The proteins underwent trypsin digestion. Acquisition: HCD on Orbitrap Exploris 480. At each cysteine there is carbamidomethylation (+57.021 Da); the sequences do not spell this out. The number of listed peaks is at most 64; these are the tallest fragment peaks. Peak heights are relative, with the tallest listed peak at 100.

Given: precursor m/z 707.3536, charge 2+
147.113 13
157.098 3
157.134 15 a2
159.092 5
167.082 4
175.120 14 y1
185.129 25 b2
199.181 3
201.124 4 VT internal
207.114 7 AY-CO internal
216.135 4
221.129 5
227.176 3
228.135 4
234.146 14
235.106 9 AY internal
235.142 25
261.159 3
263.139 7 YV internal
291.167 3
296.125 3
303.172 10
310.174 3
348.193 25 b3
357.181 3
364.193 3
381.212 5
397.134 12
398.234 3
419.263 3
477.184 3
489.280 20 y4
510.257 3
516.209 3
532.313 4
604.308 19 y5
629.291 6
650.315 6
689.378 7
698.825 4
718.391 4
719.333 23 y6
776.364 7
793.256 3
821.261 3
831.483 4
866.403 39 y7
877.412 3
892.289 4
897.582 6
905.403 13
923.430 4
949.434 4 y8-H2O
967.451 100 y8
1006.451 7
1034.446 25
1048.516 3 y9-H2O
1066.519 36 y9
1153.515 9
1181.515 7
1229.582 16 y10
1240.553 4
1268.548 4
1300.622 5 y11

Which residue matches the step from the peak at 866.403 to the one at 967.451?
The peaks are 101.048 apart, matching threonine (T) with residue mass 101.048.

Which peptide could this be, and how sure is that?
{"LAYVTFDDTNVR": "very strong, 99%"}
Likely also present: DRDELFEEFSK, charge 2, m/z 707.83; its peaks: 147.113 (y1), 234.146 (y2), 381.212 (y3), 510.257 (y4), 516.209 (b4), 629.291 (b5), 776.364 (b6), 905.403 (b7), 1034.446 (b8), 1181.515 (b9), 1268.548 (b10)